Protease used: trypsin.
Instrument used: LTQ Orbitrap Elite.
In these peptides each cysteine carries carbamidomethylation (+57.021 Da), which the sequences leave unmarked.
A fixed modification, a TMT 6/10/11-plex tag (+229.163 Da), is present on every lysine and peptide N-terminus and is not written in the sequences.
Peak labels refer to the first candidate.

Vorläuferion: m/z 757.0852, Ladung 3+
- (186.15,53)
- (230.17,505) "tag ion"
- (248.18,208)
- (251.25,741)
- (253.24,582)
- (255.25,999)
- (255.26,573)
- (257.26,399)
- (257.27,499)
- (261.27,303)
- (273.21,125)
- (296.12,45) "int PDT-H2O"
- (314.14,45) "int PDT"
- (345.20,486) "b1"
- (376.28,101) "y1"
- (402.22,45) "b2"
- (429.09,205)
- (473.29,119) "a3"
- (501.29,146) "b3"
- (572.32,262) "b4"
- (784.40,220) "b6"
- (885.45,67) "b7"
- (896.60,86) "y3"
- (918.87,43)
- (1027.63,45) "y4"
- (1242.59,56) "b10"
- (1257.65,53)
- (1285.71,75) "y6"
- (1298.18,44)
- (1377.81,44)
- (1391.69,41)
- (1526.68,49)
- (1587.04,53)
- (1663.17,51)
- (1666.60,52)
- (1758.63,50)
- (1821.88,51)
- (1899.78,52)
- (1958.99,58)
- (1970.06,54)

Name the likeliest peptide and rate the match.
N[+0.9840]GVAPDTVEEMYKK (prob. 99%)